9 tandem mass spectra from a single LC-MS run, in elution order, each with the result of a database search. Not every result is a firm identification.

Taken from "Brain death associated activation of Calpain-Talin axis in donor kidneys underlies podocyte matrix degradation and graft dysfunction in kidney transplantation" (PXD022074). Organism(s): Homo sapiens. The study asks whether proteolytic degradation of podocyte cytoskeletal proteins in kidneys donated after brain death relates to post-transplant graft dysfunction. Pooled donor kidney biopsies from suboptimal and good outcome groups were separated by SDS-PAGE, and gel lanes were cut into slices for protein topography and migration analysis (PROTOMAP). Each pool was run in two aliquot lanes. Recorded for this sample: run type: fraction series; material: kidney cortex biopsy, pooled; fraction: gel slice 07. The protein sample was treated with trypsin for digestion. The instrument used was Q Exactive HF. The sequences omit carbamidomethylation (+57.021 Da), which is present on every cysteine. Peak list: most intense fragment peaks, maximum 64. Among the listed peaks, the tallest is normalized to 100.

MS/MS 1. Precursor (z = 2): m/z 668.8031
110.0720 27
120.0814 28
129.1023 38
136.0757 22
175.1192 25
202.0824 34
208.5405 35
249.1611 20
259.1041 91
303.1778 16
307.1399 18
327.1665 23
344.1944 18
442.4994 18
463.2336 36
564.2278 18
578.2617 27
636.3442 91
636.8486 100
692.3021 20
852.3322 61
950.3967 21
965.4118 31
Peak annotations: 259.1041 b3, 852.3322 y8, 129.1023 y1-H2O, 463.2336 y4, 202.0824 b2, 965.4118 y9, 578.2617 y5, 692.3021 y7, 307.1399 y2
First choice: SNGLICGGN(deam)GVCK
Confidence: 98%
Next best: nothing close
Calculated mass: 1335.5911 Da
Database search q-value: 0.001
Taxon: Homo sapiens
Order not fixed by the main ion series: S1-N2, G10-V11, C12-K13

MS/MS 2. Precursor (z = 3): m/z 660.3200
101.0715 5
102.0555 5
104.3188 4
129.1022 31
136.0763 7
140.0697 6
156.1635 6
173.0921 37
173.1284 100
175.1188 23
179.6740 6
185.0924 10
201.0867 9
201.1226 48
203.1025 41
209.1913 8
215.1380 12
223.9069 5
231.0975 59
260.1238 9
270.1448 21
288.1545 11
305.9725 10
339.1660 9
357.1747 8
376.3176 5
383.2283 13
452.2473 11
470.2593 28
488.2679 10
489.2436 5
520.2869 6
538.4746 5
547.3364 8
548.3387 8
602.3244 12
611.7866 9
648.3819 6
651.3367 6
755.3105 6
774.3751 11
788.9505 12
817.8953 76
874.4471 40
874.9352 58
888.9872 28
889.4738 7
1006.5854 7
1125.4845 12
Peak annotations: 817.8953 y14(2+), 231.0975 b2, 203.1025 a2, 874.4471 y15(2+), 175.1188 y1, 774.3751 y13(2+), 489.2436 y7(2+), 102.0555 immonium E
First choice: TEISGAEIAEEMEKERR picked at isotope +1
Confidence: 90%
Next best: nothing close
Calculated mass: 1976.9473 Da
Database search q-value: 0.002
Taxon: Homo sapiens
Order not fixed by the main ion series: T1-E2, G5-E10, E11-R16

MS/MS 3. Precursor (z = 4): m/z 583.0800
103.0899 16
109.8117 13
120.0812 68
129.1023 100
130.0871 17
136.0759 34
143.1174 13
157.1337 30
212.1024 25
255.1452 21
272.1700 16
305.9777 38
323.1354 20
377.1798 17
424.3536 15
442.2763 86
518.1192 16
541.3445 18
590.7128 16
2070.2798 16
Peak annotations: 442.2763 y4, 136.0759 immonium Y, 255.1452 y2-NH3, 541.3445 y5, 272.1700 y2
First choice: KVLDLSDKYTATLPNQVGIPR picked at isotope +1
Confidence: 55%
Next best: nothing close

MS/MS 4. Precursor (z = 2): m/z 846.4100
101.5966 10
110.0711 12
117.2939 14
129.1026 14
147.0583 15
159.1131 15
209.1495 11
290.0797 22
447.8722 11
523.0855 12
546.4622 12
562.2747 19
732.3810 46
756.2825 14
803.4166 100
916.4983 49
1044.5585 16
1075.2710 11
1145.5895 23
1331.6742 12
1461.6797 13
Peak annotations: 803.4166 y8, 732.3810 y7, 129.1026 y1-H2O, 110.0711 immonium H
First choice: KYCLHGEAGKEAAEK picked at isotope +1
Confidence: 55%
Next best: nothing close

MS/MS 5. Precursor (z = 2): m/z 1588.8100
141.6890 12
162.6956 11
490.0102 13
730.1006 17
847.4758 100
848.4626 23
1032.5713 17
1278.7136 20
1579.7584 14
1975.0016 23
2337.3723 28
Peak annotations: 847.4758 y7, 1975.0016 y17, 1278.7136 y11, 1032.5713 y9
First choice: IVSGEAESVEVTPENLQDFVGKPVFTVER picked at isotope +1
Confidence: 55%
Next best: IVSGEAESVEVTPEN(deam)LQDFVGKPVFTVER (5%)
The 1 Da shift has two readings: isotope or deamidation.

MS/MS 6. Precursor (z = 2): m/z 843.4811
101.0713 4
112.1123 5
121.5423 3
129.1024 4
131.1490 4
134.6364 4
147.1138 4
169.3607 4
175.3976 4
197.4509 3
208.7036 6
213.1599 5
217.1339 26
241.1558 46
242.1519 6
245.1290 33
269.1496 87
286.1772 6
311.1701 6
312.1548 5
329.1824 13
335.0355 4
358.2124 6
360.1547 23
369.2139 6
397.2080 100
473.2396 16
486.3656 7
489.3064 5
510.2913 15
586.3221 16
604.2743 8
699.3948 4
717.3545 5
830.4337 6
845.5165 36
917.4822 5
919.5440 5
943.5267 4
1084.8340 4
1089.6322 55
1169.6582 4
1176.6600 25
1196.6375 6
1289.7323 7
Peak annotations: 397.2080 b3, 269.1496 b2, 1089.6322 y9, 241.1558 a2, 845.5165 y7, 245.1290 internal PF, 217.1339 internal PF-CO, 1176.6600 y10, 360.1547 internal PFD, 473.2396 internal PFDL, 586.3221 internal PFDLL, 510.2913 b4, 329.1824 internal QLS, 604.2743 internal PFPFD, 486.3656 y4, 242.1519 internal QL, 311.1701 internal QLS-H2O, 369.2139 a3, 112.1123 a1, 101.0713 immonium Q, 147.1138 y1, 129.1024 y1-H2O
First choice: (+26)-IEQLSPFPFDLLLK
Confidence: 90%
Next best: nothing close
Calculated mass: 1684.9440 Da
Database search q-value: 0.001
Taxon: Homo sapiens
Order not fixed by the main ion series: I1-E2, P6-F7, P8-D10

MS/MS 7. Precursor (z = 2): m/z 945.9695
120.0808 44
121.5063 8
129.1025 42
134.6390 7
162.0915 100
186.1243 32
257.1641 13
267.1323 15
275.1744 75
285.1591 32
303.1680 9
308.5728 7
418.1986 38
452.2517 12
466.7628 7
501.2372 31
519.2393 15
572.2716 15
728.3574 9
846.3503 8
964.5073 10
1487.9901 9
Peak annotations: 162.0915 a1, 275.1744 a2, 120.0808 immonium F, 418.1986 b3, 285.1591 b2-H2O, 186.1243 internal GK, 501.2372 b4-H2O, 572.2716 b5-H2O, 267.1323 y2, 519.2393 b4, 452.2517 y4, 728.3574 y6, 303.1680 b2
First choice: (ac)-FLDTAFNLQAFEGKTF
Confidence: 40%
Next best: nothing close

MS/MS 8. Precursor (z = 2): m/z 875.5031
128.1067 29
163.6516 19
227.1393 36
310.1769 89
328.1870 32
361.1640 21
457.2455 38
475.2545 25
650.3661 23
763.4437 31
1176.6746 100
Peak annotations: 1176.6746 y10, 310.1769 b3-H2O, 457.2455 b4-H2O, 227.1393 b2, 328.1870 b3, 763.4437 y6, 128.1067 a1, 475.2545 b4, 650.3661 y5
First choice: (ac)-LATFVTQALIQLYAR
Confidence: 40%
Next best: nothing close

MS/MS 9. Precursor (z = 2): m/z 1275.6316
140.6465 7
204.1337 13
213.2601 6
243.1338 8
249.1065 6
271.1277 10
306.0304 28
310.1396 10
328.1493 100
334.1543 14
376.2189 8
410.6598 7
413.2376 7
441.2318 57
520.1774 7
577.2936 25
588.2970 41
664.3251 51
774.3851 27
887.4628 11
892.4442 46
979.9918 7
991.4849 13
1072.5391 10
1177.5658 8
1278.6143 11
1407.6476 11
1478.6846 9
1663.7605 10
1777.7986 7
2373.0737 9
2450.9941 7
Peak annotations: 328.1493 b3, 441.2318 b4, 664.3251 y7, 892.4442 y9, 588.2970 b5, 774.3851 b6, 577.2936 y6, 334.1543 internal FW, 204.1337 y2, 1278.6143 y12, 1407.6476 y13, 887.4628 b7, 271.1277 b2, 310.1396 b3-H2O, 1072.5391 b9, 1663.7605 y16, 1478.6846 y14, 376.2189 y4, 243.1338 a2, 1177.5658 y11, 413.2376 a4
First choice: (ac)-DLGIFWLNAAETWVDISSNTAGK
Confidence: 90%
Next best: nothing close
Calculated mass: 2549.2438 Da
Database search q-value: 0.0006
Taxon: Homo sapiens
Order not fixed by the main ion series: D1-L2, N8-A9, W13-V14, D15-I16, S18-N19, T20-A21, G22-K23